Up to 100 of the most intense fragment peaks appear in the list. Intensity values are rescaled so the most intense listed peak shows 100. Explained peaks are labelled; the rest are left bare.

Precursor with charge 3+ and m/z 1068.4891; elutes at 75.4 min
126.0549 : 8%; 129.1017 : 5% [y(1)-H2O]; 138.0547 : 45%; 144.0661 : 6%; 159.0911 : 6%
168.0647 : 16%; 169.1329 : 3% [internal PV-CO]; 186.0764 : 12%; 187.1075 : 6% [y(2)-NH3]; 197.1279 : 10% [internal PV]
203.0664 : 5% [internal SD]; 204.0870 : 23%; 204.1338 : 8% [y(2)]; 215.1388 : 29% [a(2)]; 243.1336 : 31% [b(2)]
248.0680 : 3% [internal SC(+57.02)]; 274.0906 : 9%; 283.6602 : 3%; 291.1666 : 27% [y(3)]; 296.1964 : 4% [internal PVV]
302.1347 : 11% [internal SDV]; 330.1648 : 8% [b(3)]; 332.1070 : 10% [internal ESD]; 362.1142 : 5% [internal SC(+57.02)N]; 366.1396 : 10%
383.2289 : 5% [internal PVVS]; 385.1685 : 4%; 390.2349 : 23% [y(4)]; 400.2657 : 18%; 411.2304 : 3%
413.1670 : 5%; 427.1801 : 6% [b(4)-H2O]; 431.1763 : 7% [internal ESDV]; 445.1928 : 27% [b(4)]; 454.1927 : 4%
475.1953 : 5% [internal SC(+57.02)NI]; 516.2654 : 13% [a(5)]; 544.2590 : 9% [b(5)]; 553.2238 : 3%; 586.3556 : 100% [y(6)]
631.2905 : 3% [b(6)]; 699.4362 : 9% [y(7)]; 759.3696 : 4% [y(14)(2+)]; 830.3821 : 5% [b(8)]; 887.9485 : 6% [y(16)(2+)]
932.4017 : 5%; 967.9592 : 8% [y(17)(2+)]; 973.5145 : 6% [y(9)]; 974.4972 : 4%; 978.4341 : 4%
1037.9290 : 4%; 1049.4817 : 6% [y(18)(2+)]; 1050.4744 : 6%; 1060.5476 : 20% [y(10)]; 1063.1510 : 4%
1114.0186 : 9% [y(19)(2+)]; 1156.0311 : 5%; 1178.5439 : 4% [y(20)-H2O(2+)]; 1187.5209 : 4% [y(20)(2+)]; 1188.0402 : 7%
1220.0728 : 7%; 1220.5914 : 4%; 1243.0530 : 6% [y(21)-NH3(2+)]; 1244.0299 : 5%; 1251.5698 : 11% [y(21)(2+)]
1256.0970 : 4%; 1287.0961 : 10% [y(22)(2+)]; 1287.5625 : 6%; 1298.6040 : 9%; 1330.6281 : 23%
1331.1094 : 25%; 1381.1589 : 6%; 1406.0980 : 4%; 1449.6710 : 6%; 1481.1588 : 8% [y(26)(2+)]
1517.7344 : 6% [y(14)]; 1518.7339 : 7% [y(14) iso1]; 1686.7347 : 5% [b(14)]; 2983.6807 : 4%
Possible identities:
1) LESDVSAQM(+15.99)EYC(+57.02)RTPC(+57.02)TVSC(+57.02)NIPVVSGK, probability 0.99
Molecular formula: C131H215N37O48S4
Theoretical neutral mass: 3202.4403 Da
Explained intensity: 61%
Cleavages seen: 19 of 27
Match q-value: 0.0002
Protein match: Fibrinogen beta chain (FGB, P02675)
Residues: 212-239
Species: Homo sapiens
Observed mass: 3202.445 Da

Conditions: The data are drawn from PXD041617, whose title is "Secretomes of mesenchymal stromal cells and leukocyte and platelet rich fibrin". The sample was sourced from Homo sapiens. The sample: material: L-PRF conditioned medium; extract: conditioned medium, 3 kDa ultrafiltration. Digestion: trypsin. The fragmentation method was HCD, and the measurements were made on LTQ Orbitrap Elite.